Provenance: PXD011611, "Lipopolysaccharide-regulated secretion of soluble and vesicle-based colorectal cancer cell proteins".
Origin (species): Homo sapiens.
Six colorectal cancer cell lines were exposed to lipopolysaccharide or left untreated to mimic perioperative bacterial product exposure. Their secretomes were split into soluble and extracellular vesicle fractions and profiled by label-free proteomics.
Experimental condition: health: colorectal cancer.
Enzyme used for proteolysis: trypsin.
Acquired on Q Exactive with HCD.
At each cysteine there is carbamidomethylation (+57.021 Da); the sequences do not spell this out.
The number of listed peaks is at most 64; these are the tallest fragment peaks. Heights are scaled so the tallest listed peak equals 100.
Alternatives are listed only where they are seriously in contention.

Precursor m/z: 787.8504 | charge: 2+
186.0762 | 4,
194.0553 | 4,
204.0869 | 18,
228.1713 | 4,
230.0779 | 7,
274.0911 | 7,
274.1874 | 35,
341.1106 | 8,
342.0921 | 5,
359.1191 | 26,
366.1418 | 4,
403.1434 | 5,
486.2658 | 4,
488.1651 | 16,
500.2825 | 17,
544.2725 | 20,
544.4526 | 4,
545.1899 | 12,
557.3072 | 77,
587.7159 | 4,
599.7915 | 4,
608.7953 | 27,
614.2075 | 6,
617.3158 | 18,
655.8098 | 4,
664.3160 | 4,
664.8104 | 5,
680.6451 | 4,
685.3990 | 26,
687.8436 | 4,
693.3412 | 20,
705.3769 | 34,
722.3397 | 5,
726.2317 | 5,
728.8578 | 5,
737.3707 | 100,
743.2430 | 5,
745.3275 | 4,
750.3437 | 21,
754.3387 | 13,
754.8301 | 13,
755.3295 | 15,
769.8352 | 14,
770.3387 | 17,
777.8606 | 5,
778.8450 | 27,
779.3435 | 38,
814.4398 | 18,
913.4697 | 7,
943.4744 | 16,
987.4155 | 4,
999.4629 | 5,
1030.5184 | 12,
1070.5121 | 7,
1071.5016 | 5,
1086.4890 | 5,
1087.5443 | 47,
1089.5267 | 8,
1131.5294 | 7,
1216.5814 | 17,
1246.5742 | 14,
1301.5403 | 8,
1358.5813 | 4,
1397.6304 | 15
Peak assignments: b2 (230.0779); y2 (274.1874); b3-H2O (341.1106); b3-NH3 (342.0921); b3 (359.1191); internal-EEGS (403.1434); b4 (488.1651); y4 (500.2825); y10++ (544.2725); b5 (545.1899); y5 (557.3072); y11-H2O++ (599.7915); y11++ (608.7953); b6-H2O (614.2075); y12-H2O++ (664.3160); y12-NH3++ (664.8104); y6 (685.3990); b7-H2O (743.2430); prec-H2O++ (778.8450); prec-NH3++ (779.3435); y7 (814.4398); y8 (943.4744); y9 (1030.5184); y10-NH3 (1070.5121); y10 (1087.5443); y11 (1216.5814)
Best candidate: [Formyl]-SNEEGSEEKGPEVR (moderate); S[Formyl]NEEGSEEKGPEVR (very low)
Species: Homo sapiens